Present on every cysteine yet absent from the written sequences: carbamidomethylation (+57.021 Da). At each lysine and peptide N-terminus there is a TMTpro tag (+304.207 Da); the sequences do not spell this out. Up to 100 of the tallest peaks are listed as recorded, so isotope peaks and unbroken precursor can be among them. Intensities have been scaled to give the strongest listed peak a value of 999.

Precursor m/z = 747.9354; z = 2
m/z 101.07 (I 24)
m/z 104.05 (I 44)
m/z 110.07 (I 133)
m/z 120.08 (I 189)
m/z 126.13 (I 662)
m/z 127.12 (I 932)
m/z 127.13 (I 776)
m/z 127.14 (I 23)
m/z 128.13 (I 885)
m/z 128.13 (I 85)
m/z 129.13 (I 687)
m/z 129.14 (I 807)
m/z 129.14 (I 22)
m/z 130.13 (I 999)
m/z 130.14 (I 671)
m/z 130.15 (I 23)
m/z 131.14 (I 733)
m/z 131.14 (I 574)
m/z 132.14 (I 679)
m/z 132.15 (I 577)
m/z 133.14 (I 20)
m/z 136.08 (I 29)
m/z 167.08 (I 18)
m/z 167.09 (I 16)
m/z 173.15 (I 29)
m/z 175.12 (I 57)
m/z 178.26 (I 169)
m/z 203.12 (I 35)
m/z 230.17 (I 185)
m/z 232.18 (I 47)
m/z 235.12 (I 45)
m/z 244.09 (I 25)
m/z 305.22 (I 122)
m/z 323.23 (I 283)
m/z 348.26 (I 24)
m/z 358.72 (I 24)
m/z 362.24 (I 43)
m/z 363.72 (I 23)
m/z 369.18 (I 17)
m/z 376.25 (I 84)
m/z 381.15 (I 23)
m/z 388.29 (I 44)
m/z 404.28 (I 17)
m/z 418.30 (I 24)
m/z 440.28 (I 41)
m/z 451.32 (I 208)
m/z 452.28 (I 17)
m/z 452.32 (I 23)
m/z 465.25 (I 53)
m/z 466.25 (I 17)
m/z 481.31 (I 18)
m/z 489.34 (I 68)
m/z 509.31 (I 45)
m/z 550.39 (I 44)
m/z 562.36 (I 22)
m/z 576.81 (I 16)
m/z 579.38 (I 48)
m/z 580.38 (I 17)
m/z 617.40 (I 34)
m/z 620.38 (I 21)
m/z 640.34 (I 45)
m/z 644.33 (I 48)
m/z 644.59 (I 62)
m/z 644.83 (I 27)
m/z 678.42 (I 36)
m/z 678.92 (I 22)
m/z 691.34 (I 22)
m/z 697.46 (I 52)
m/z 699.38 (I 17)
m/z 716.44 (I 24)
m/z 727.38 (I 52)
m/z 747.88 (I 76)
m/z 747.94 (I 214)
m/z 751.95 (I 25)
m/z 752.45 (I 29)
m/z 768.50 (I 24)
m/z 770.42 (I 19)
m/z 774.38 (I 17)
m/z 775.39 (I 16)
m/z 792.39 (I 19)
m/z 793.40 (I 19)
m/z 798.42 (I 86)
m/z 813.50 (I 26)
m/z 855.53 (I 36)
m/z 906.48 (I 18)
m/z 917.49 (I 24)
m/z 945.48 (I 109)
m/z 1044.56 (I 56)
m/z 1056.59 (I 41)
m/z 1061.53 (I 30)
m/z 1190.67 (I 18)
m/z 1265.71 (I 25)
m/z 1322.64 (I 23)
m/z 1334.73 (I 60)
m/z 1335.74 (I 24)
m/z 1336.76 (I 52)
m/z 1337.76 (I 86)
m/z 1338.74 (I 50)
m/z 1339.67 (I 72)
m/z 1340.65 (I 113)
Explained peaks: 451.32 = y(1), 550.39 = y(2), 697.46 = y(3), 768.50 = y(4), 855.53 = y(5), 362.24 = b(1), 509.31 = b(2), 640.34 = b(3), 727.38 = b(4), 798.42 = b(5), 945.48 = b(6), 1044.56 = b(7), 481.31 = a(2), 699.38 = a(4), 770.42 = a(5), 917.49 = a(6), 747.94 = p²⁺, 104.05 = imm M, 120.08 = imm F, 305.22 = cleaved tag, 126.13 = reporter ion, 127.12 = reporter ion, 127.13 = reporter ion, 127.14 = reporter ion, 128.13 = reporter ion, 128.13 = reporter ion, 129.13 = reporter ion, 129.14 = reporter ion, 129.14 = reporter ion, 130.13 = reporter ion, 130.14 = reporter ion, 130.15 = reporter ion, 131.14 = reporter ion, 131.14 = reporter ion, 132.14 = reporter ion, 132.15 = reporter ion, 133.14 = reporter ion, 452.32 = y(1) isotope
First choice: GFMSAFVK (secure, 99%)
Modified residues: only the fixed ones
Molecular formula: C58[13C]14H113N11[15N]4O16S
Error: +0.1 ppm
Explained intensity: 79%
Backbone bonds with an ion: 7 of 7
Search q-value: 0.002
Protein's organism: Mus musculus
Measured neutral mass: 1493.856 Da
Peptide ends: one end was not made by the enzyme
Residues whose order the peaks leave open: none

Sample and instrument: Source species: Mus musculus. Sample conditions: material: heart. Peptides were produced with trypsin as the protease. MS instrument: Orbitrap Fusion Lumos | fragmentation: HCD.